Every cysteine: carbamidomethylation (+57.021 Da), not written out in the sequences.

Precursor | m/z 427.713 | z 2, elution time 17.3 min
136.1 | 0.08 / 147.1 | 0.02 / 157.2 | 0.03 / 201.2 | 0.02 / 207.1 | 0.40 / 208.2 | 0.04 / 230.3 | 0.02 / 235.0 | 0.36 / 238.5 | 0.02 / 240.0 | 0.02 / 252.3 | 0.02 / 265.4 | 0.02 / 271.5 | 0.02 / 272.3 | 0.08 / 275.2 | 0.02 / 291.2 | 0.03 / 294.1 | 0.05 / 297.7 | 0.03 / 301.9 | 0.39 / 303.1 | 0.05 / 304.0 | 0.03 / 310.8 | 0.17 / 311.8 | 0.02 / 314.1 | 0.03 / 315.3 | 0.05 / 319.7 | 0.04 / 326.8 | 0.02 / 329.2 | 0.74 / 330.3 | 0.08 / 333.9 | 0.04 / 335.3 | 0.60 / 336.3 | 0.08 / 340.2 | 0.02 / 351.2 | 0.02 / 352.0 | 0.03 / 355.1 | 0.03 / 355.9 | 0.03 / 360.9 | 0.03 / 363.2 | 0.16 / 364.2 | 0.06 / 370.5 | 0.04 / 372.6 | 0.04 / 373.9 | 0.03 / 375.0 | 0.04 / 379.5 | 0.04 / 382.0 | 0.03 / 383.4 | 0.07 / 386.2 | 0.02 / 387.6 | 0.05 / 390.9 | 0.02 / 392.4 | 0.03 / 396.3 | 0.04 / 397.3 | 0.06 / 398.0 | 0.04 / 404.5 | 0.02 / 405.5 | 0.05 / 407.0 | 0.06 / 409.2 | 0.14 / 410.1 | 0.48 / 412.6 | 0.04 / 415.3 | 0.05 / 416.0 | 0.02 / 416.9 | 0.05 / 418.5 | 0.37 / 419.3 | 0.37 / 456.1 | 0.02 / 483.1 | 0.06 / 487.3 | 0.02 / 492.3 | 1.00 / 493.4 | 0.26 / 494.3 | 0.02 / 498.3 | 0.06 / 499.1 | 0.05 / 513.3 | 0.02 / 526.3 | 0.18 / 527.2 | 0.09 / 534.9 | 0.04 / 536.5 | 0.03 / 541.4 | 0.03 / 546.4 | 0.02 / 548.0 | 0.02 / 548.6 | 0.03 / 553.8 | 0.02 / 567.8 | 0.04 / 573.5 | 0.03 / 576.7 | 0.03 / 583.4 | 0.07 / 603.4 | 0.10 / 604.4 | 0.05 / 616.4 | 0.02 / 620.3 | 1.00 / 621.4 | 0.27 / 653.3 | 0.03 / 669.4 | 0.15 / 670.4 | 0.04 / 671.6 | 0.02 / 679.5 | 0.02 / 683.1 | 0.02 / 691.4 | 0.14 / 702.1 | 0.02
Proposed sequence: YAQYGPR (highly likely)
Intensity explained: 58%; Bond coverage: 5 of 6; Protein match: Trans sialidase, putative (Tb05.29K2.440, Q57VW9); Organism: Trypanosoma brucei; Precursor neutral mass: 853.411 Da; Order not shown by the fragments: P6-R7
Peak annotations: 272.3 y2, 329.2 y3, 492.3 y4, 620.3 y5, 310.8 y5++, 691.4 y6, 235.0 b2, 363.2 b3, 526.3 b4, 583.4 b5, 207.1 a2, 335.3 a3, 418.5 prec-H2O++, 493.4 y4 isotope, 527.2 b4 isotope, 621.4 y5 isotope

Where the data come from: Sample: Trypanosoma brucei. Recorded for this sample: material: cell lysate; treatment: affinity pull-down with TbUMSBP2 bait; extract: high-salt eluate, SDS-PAGE gel band, tryptic digest. Proteins were cut into peptides with trypsin. Spectra were recorded on LTQ Orbitrap using CID fragmentation. Fragment tolerance: 0.5 m/z.